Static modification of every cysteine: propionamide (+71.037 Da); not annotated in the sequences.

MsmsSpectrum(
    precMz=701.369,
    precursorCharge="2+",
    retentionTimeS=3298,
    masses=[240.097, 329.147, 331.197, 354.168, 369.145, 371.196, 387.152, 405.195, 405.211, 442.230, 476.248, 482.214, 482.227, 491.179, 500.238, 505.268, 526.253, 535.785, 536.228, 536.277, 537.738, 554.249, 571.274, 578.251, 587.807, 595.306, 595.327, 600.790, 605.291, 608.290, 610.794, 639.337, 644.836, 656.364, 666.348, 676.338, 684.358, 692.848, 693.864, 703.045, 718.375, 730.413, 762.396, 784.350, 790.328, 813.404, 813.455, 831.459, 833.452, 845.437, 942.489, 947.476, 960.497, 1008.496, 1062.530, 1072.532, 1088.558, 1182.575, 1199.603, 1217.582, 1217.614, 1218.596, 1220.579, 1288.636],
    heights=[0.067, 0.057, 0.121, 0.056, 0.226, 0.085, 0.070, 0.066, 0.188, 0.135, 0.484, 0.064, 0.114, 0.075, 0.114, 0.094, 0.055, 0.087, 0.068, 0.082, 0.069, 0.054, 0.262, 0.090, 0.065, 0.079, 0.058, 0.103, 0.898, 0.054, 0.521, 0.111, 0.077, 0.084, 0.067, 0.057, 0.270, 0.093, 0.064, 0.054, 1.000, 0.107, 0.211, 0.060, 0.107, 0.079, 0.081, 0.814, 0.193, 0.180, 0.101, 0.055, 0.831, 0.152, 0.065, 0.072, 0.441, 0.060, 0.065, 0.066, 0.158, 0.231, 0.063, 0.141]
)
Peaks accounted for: 329.147 = int AEQ | 371.196 = int QEL | 387.152 = int EQE | 405.211 = y3 | 442.230 = b4 | 476.248 = y4 | 500.238 = int EQEL | 535.785 = y9-H2O 2+ | 554.249 = b5-NH3 | 571.274 = b5 | 600.790 = y10-NH3 2+ | 605.291 = y5 | 656.364 = a6 | 666.348 = b6-H2O | 684.358 = b6 | 692.848 = prec-NH3 2+ | 718.375 = y6 | 813.455 = y7-H2O | 831.459 = y7 | 942.489 = y8-H2O | 960.497 = y8 | 1088.558 = y9 | 1199.603 = y10-H2O | 1217.614 = y10 | 1288.636 = y11
Ranking:
1. LAEQELLEATER (99%)
PTMs: none | Elemental formula: C59H100N16O23 | Monoisotopic mass: 1400.7147 Da | Bonds covered: 9 of 11 | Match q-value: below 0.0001 | Species: Homo sapiens

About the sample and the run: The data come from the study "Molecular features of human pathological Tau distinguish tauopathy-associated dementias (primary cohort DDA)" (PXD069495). Sample origin: Homo sapiens. Sample details: material: cerebral cortex; clinical group: Alzheimer disease; extract: sarkosyl-insoluble fraction. Proteins were cut into peptides with trypsin. The peptides were measured on timsTOF Pro.